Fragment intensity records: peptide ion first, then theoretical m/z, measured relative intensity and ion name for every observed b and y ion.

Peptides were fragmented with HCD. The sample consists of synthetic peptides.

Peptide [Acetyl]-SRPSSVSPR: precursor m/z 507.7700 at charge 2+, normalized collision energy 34
m/z:175.119; intensity:27.0; ion:y1
m/z:272.172; intensity:12.0; ion:y2
m/z:286.151; intensity:54.0; ion:b2
m/z:359.204; intensity:12.0; ion:y3
m/z:365.198; intensity:38.0; ion:y7++
m/z:458.272; intensity:7.0; ion:y4
m/z:545.304; intensity:11.0; ion:y5
m/z:557.268; intensity:8.0; ion:b5
m/z:632.336; intensity:18.0; ion:y6
m/z:656.336; intensity:19.0; ion:b6
m/z:729.389; intensity:100.0; ion:y7
m/z:743.368; intensity:43.0; ion:b7

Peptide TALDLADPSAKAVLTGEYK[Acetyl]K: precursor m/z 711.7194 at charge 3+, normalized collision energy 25
m/z:147.113; intensity:3.0; ion:y1
m/z:173.092; intensity:37.0; ion:b2
m/z:286.176; intensity:9.0; ion:b3
m/z:317.218; intensity:4.0; ion:y2
m/z:384.200; intensity:3.0; ion:y6++
m/z:401.203; intensity:19.0; ion:b4
m/z:440.742; intensity:4.0; ion:y7++
m/z:480.282; intensity:5.0; ion:y3
m/z:514.287; intensity:8.0; ion:b5
m/z:542.288; intensity:3.0; ion:b11++
m/z:577.806; intensity:10.0; ion:b12++
m/z:585.324; intensity:6.0; ion:b6
m/z:609.324; intensity:2.0; ion:y4
m/z:627.340; intensity:5.0; ion:b13++
m/z:666.346; intensity:19.0; ion:y5
m/z:668.877; intensity:1.0; ion:y12++
m/z:683.882; intensity:5.0; ion:b14++
m/z:700.351; intensity:8.0; ion:b7
m/z:717.404; intensity:93.0; ion:y13++
m/z:734.406; intensity:3.0; ion:b15++
m/z:767.393; intensity:22.0; ion:y6
m/z:774.917; intensity:33.0; ion:y14++
m/z:810.436; intensity:67.0; ion:y15++
m/z:866.978; intensity:43.0; ion:y16++
m/z:880.477; intensity:22.0; ion:y7
m/z:924.491; intensity:100.0; ion:y17++
m/z:955.473; intensity:1.0; ion:b10
m/z:979.546; intensity:5.0; ion:y8
m/z:981.033; intensity:91.0; ion:y18++
m/z:1016.552; intensity:6.0; ion:y19++
m/z:1050.583; intensity:6.0; ion:y9
m/z:1154.605; intensity:8.0; ion:b12
m/z:1178.678; intensity:1.0; ion:y10
m/z:1253.674; intensity:6.0; ion:b13
m/z:1433.800; intensity:4.0; ion:y13

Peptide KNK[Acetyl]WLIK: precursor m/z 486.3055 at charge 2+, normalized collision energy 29
m/z:147.113; intensity:100.0; ion:y1
m/z:243.145; intensity:5.3; ion:b2
m/z:260.197; intensity:45.2; ion:y2
m/z:300.169; intensity:22.1; ion:b4++
m/z:356.711; intensity:6.3; ion:b5++
m/z:373.281; intensity:12.6; ion:y3
m/z:413.251; intensity:15.8; ion:b3
m/z:559.360; intensity:17.9; ion:y4
m/z:599.330; intensity:34.7; ion:b4
m/z:712.414; intensity:80.0; ion:b5
m/z:729.466; intensity:28.4; ion:y5
m/z:825.498; intensity:44.2; ion:b6
m/z:843.509; intensity:94.7; ion:y6

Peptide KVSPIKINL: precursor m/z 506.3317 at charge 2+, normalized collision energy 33
m/z:228.171; intensity:11.6; ion:b2
m/z:244.166; intensity:2.9; ion:y4++
m/z:315.203; intensity:8.7; ion:b3
m/z:349.234; intensity:7.2; ion:y6++
m/z:392.750; intensity:4.3; ion:y7++
m/z:487.324; intensity:21.7; ion:y4
m/z:600.408; intensity:4.3; ion:y5
m/z:697.461; intensity:44.9; ion:y6
m/z:784.493; intensity:100.0; ion:y7
m/z:883.561; intensity:31.9; ion:y8

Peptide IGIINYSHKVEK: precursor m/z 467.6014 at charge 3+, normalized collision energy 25
m/z:147.113; intensity:1.0; ion:y1
m/z:171.113; intensity:7.0; ion:b2
m/z:276.155; intensity:1.0; ion:y2
m/z:284.197; intensity:3.0; ion:b3
m/z:375.224; intensity:1.0; ion:y3
m/z:445.740; intensity:1.0; ion:y7++
m/z:502.762; intensity:9.0; ion:y8++
m/z:559.304; intensity:27.0; ion:y9++
m/z:615.846; intensity:21.0; ion:y10++
m/z:640.378; intensity:1.0; ion:y5
m/z:644.356; intensity:100.0; ion:y11++
m/z:727.410; intensity:3.0; ion:y6
m/z:890.473; intensity:3.0; ion:y7
m/z:1004.516; intensity:4.0; ion:y8

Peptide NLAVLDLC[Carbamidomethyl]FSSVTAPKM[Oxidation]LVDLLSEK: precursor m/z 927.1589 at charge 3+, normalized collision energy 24
m/z:228.134; intensity:78.3; ion:b2
m/z:299.171; intensity:100.0; ion:b3
m/z:398.240; intensity:56.5; ion:b4
m/z:511.324; intensity:8.7; ion:b5
m/z:589.356; intensity:8.7; ion:y5
m/z:626.351; intensity:4.3; ion:b6
m/z:644.863; intensity:4.3; ion:y11++
m/z:739.435; intensity:4.3; ion:b7
m/z:867.471; intensity:8.7; ion:y16++
m/z:899.466; intensity:13.0; ion:b8
m/z:941.006; intensity:13.0; ion:y17++
m/z:1021.021; intensity:26.1; ion:y18++
m/z:1077.563; intensity:13.0; ion:y19++
m/z:1135.076; intensity:34.8; ion:y20++
m/z:1191.618; intensity:52.2; ion:y21++
m/z:1241.153; intensity:26.1; ion:y22++
m/z:1252.661; intensity:17.4; ion:b23++
m/z:1276.671; intensity:26.1; ion:y23++
m/z:1288.718; intensity:8.7; ion:y11

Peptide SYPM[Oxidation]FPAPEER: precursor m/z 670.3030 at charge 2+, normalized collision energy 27
m/z:251.103; intensity:2.0; ion:b2
m/z:304.162; intensity:2.0; ion:y2
m/z:530.257; intensity:3.0; ion:y4
m/z:545.255; intensity:100.0; ion:y9++
m/z:601.294; intensity:1.0; ion:y5
m/z:642.259; intensity:1.0; ion:b5
m/z:698.347; intensity:24.0; ion:y6
m/z:845.415; intensity:14.0; ion:y7
m/z:992.451; intensity:2.0; ion:y8
m/z:1089.503; intensity:7.0; ion:y9

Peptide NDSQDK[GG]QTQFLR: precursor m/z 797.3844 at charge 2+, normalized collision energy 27
m/z:175.119; intensity:38.0; ion:y1
m/z:230.077; intensity:38.0; ion:b2
m/z:288.203; intensity:27.0; ion:y2
m/z:317.109; intensity:11.0; ion:b3
m/z:435.271; intensity:54.0; ion:y3
m/z:445.168; intensity:6.0; ion:b4
m/z:517.791; intensity:4.0; ion:y7++
m/z:560.195; intensity:14.0; ion:b5
m/z:563.330; intensity:37.0; ion:y4
m/z:575.304; intensity:12.0; ion:y8++
m/z:639.333; intensity:7.0; ion:y9++
m/z:664.378; intensity:69.0; ion:y5
m/z:682.849; intensity:78.0; ion:y10++
m/z:740.363; intensity:100.0; ion:y11++
m/z:792.436; intensity:75.0; ion:y6
m/z:802.333; intensity:17.0; ion:b6
m/z:930.391; intensity:13.0; ion:b7
m/z:1031.439; intensity:9.0; ion:b8
m/z:1034.574; intensity:42.0; ion:y7
m/z:1149.601; intensity:72.0; ion:y8
m/z:1159.497; intensity:8.0; ion:b9
m/z:1277.660; intensity:24.0; ion:y9
m/z:1364.692; intensity:12.0; ion:y10
m/z:1419.650; intensity:9.0; ion:b11

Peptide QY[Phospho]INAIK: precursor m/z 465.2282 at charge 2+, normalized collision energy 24
m/z:147.113; intensity:100.0; ion:y1
m/z:260.197; intensity:50.0; ion:y2
m/z:331.234; intensity:56.0; ion:y3
m/z:372.096; intensity:15.0; ion:b2
m/z:445.277; intensity:67.0; ion:y4
m/z:485.180; intensity:6.0; ion:b3
m/z:558.361; intensity:43.0; ion:y5
m/z:599.223; intensity:4.0; ion:b4
m/z:670.260; intensity:24.0; ion:b5
m/z:783.344; intensity:10.0; ion:b6
m/z:801.391; intensity:24.0; ion:y6

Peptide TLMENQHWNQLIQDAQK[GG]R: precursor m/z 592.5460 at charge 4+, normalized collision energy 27
m/z:175.119; intensity:9.0; ion:y1
m/z:215.139; intensity:46.0; ion:b2
m/z:308.680; intensity:5.0; ion:y4++
m/z:346.180; intensity:3.0; ion:b3
m/z:366.193; intensity:4.0; ion:y5++
m/z:417.257; intensity:11.0; ion:y2
m/z:430.223; intensity:11.0; ion:y6++
m/z:486.765; intensity:11.0; ion:y7++
m/z:520.735; intensity:5.0; ion:b8++
m/z:545.315; intensity:25.0; ion:y3
m/z:577.756; intensity:16.0; ion:b9++
m/z:607.336; intensity:4.0; ion:y9++
m/z:616.353; intensity:34.0; ion:y4
m/z:631.654; intensity:3.0; ion:y14+++
m/z:641.785; intensity:41.0; ion:b10++
m/z:664.357; intensity:4.0; ion:y10++
m/z:674.668; intensity:5.0; ion:y15+++
m/z:698.327; intensity:13.0; ion:b11++
m/z:718.348; intensity:57.0; ion:y16+++
m/z:731.379; intensity:66.0; ion:y5
m/z:756.043; intensity:4.0; ion:y17+++
m/z:859.438; intensity:100.0; ion:y6
m/z:946.977; intensity:4.0; ion:y14++
m/z:972.522; intensity:28.0; ion:y7
m/z:1011.499; intensity:3.0; ion:y15++
m/z:1085.606; intensity:5.0; ion:y8
m/z:1154.505; intensity:5.0; ion:b9
m/z:1395.647; intensity:3.0; ion:b11

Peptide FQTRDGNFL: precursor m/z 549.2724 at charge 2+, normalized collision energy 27
m/z:132.102; intensity:18.0; ion:y1
m/z:276.134; intensity:26.0; ion:b2
m/z:279.170; intensity:27.0; ion:y2
m/z:377.182; intensity:2.0; ion:b3
m/z:410.191; intensity:12.0; ion:b7++
m/z:483.725; intensity:12.0; ion:b8++
m/z:533.283; intensity:5.0; ion:b4
m/z:648.310; intensity:5.0; ion:b5
m/z:705.331; intensity:7.0; ion:b6
m/z:721.363; intensity:7.0; ion:y6
m/z:819.374; intensity:100.0; ion:b7
m/z:822.410; intensity:89.0; ion:y7
m/z:950.469; intensity:13.0; ion:y8
m/z:966.443; intensity:41.0; ion:b8

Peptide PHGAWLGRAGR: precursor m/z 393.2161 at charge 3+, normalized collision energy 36
m/z:175.119; intensity:32.0; ion:y1
m/z:232.140; intensity:5.0; ion:y2
m/z:235.119; intensity:27.0; ion:b2
m/z:258.654; intensity:4.0; ion:y5++
m/z:303.178; intensity:13.0; ion:y3
m/z:315.196; intensity:6.0; ion:y6++
m/z:408.235; intensity:13.0; ion:y7++
m/z:443.754; intensity:16.0; ion:y8++
m/z:472.265; intensity:100.0; ion:y9++
m/z:516.300; intensity:7.0; ion:y5
m/z:540.794; intensity:14.0; ion:y10++
m/z:629.384; intensity:6.0; ion:y6
m/z:815.464; intensity:2.0; ion:y7
m/z:943.522; intensity:2.0; ion:y9